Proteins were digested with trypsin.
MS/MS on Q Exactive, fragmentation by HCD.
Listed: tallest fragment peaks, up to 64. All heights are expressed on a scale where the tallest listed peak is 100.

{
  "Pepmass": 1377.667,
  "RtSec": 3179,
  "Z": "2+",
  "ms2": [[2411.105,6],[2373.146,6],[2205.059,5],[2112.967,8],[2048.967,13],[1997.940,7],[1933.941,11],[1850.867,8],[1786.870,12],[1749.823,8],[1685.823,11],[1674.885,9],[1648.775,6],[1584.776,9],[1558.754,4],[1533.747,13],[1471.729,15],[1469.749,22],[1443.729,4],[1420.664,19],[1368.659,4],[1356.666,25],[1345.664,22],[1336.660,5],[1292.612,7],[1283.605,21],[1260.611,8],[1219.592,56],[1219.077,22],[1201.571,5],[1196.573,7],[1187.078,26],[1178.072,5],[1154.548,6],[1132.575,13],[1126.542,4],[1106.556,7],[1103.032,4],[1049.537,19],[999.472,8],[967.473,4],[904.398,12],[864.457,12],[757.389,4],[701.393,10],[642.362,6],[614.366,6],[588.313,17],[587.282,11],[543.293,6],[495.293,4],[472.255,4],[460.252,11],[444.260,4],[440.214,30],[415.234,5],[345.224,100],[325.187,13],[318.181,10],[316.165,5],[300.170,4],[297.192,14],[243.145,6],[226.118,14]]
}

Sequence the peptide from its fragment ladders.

The precursor at m/z 1377.667, charge 2+, has a neutral mass of 2753.319 Da.

Stepping through the y ions from the C-terminus, beginning from water plus a proton (19.018):
y? 345.224: +326.206 = a stretch that the mass alone does not identify
y? 460.252: +115.028 = D
y? 588.313: +128.061 = Q
y? 701.393: +113.080 = L/I
y? 864.457: +163.064 = Y
y? 1049.537: +185.080 = a gap, perhaps A + N, or G + Q
y? 1196.573: +147.036 = M(+15.99)
y? 1283.605: +87.032 = S
y? 1420.664: +137.059 = H
y? 1533.747: +113.083 = L/I
y? 1648.775: +115.028 = D
y? 1749.823: +101.048 = T
y? 1850.867: +101.044 = T
y? 1997.940: +147.073 = F
y? 2112.967: +115.027 = D
Step from the final y ion to the whole peptide (MH+): 641.36 = a stretch that the mass alone does not identify

b ions: N-terminus first, starting mass one proton (1.007):
b? 318.181: +317.174 = a stretch that the mass alone does not identify
b? 415.234: +97.053 = P
b? 543.293: +128.059 = a gap, perhaps Q, or A + G
b? 642.362: +99.069 = V
b? 757.389: +115.027 = D
b? 1106.556: +349.167 = a stretch that the mass alone does not identify
b? 1471.729: +365.173 = a stretch that the mass alone does not identify
b? 1558.754: +87.025 = S

Reading, N- to C-terminus: [317.174]P[128.059]VDFTTDLHSM(ox)[185.080]YLQD[326.206] (unresolved stretches are given as masses). Mass does not tell L from I, so L stands for either.

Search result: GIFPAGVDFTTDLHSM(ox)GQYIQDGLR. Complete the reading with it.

The gap of 317.174 is GIF, calculated 317.174.
The gap of 128.059 is AG, calculated 128.059.
The gap of 185.080 is GQ, calculated 185.080.
The gap of 326.206 is GLR, calculated 326.207.
The peptide's calculated mass is 2753.312 Da.

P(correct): 99%
Matched peaks: 226.118 (internal-PAG), 300.170 (b3-H2O), 316.165 (internal-FPA), 318.181 (b3), 325.187 (internal-PAGV), 345.224 (y3), 415.234 (b4), 440.214 (internal-PAGVD), 460.252 (y4), 543.293 (b6), 587.282 (internal-PAGVDF), 588.313 (y5), 614.366 (a7), 642.362 (b7), 701.393 (y6), 757.389 (b8), 864.457 (y7), 967.473 (y17-CH4SO++), 999.472 (y17++), 1049.537 (y9), 1106.556 (b11), 1132.575 (y10-CH4SO), 1187.078 (y22-CH4SO++), 1196.573 (y10), 1219.077 (y22++), 1260.611 (y23-CH4SO++), 1283.605 (y11), 1292.612 (y23++), 1345.664 (precursor-CH4SO++), 1356.666 (y12-CH4SO), 1368.659 (precursor-H2O++), 1420.664 (y12), 1443.729 (a14), 1469.749 (y13-CH4SO), 1471.729 (b14), 1533.747 (y13), 1558.754 (b15), 1584.776 (y14-CH4SO), 1648.775 (y14), 1685.823 (y15-CH4SO), 1749.823 (y15), 1786.870 (y16-CH4SO), 1850.867 (y16), 1933.941 (y17-CH4SO), 1997.940 (y17), 2048.967 (y18-CH4SO), 2112.967 (y18), 2205.059 (y20-CH4SO), 2373.146 (y22-CH4SO)